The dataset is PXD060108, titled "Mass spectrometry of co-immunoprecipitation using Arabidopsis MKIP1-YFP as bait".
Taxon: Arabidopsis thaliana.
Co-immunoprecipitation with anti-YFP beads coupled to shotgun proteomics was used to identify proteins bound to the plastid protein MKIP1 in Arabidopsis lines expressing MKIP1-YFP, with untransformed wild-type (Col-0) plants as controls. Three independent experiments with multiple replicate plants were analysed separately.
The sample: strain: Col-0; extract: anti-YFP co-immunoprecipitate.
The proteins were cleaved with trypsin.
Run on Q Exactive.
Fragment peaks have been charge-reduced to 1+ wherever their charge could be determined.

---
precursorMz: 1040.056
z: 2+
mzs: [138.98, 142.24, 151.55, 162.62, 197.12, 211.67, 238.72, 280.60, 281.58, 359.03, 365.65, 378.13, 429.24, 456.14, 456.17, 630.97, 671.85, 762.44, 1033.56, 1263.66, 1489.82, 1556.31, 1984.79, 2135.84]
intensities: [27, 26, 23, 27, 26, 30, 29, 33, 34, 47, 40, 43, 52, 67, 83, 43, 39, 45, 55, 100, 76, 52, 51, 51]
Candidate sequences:
1. FDDIVLLTEGTLVYAGPAGK - 90%
Modified residues: none | Formula: C96H151N21O30 | Theoretical neutral mass: 2078.0936 Da | Matched intensity: 30% | Backbone bonds with an ion: 5 of 19 | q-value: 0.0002 | Observed mass: 2078.097 Da
Annotation: b3 = 378.13; y5 = 429.24; y11 = 1033.56; y13 = 1263.66; y15 = 1489.82